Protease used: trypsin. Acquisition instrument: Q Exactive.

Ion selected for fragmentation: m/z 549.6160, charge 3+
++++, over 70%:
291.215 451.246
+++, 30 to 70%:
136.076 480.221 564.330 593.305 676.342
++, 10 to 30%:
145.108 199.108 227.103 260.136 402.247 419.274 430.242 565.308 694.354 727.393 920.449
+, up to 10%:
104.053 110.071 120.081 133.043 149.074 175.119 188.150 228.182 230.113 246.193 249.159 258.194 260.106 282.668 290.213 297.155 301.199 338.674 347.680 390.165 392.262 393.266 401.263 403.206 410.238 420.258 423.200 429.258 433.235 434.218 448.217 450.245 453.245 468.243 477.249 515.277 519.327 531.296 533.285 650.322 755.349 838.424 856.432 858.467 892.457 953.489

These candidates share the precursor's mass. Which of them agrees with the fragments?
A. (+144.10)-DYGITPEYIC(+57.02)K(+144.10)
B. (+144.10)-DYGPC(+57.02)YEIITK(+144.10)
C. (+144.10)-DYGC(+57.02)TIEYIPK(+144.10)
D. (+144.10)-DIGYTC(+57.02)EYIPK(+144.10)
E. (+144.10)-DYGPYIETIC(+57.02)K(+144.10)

Select A ((+144.10)-DYGITPEYIC(+57.02)K(+144.10)). b and y ions with a match: 14 for A, 6 for B, 5 for C, 7 for D and 8 for E.

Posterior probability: 99%
Peak labels:
y1	291.215
y2	451.246
b3	480.221
imm Y	136.076
b4	593.305
b5-18	676.342
y3	564.330
y4	727.393
PE internal	227.103
b5	694.354
a4	565.308
cleaved tag	145.108
TP internal	199.108
b7	920.449
b1	260.136
y5	856.432
y6	953.489
PEY internal	390.165
b2	423.200
y2-17	434.218
y5-18	838.424
y6^2	477.249
y2-18	433.235
y3^2	282.668
y6-18^2	468.243
a7	892.457
imm C(cam)	133.043